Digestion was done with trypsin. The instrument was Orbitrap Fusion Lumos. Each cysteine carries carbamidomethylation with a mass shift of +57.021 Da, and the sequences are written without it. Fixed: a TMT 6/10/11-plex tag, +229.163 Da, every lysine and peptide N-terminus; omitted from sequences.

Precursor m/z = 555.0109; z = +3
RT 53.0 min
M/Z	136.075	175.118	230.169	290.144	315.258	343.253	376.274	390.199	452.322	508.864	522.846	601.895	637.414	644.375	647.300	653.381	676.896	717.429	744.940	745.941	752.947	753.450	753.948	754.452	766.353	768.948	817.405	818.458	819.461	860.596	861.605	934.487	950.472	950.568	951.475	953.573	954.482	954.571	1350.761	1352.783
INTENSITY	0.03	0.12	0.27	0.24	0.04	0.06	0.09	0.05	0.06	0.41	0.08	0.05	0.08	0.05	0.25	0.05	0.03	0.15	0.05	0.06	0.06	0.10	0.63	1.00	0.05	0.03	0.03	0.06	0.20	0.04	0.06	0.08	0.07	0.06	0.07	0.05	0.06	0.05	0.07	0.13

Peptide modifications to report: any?
Negative.

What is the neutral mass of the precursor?
(m/z − 1.00728) × 3 = 1662.011 Da.

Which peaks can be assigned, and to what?
* 376.274 = y1 +K
* 452.322 = y4++ +GLK
* 508.864 = y5++ +L
* 601.895 = y7++ +AD
* 637.414 = y8++ +A
* 390.199 = b1 +C
* 647.300 = b4 +AAD
* 817.405 = b6 +LG
* 644.375 = b8++ +LK
* 230.169 = intact tag

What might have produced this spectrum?
CAADLGLKK [99%]

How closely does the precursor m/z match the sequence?
The m/z calculates to 555.0108, so the error is +0.1 ppm.